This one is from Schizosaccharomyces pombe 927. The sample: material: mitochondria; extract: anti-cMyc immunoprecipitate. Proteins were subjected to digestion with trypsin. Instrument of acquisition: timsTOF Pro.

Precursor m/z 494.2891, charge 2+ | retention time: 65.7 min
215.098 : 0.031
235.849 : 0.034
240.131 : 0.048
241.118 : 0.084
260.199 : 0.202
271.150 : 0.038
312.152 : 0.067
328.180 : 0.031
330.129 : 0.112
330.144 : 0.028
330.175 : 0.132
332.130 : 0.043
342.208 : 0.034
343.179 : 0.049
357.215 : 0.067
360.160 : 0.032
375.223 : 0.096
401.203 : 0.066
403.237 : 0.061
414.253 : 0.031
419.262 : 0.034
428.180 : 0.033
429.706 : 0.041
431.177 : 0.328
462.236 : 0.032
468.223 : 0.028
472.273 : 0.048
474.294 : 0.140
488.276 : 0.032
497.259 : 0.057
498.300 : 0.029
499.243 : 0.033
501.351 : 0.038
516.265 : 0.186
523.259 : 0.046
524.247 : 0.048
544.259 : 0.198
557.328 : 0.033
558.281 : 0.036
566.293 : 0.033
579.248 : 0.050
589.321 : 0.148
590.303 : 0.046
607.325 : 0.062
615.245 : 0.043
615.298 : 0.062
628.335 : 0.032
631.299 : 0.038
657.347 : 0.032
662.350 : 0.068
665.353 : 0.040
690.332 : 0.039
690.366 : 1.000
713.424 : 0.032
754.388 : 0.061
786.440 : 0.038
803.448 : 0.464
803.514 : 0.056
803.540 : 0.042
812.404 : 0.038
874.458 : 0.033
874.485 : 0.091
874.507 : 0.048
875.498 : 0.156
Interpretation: LAITDVDLK, probability 99%
Molecular formula: C44H78N10O15; Calculated monoisotopic mass: 986.5648 Da; Explained intensity: 50%; Cleavages seen: 7 of 8; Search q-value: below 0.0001; Organism: Schizosaccharomyces pombe; Neutral mass: 986.564 Da; Order not shown by the fragments: L8-K9
Explained peaks: 260.199 (y2), 375.223 (y3), 474.294 (y4), 589.321 (y5), 690.366 (y6), 803.448 (y7), 874.485 (y8), 357.215 (y3-H2O), 330.129 (internal-DVD), 401.203 (internal-AITD), 431.177 (internal-TDVD)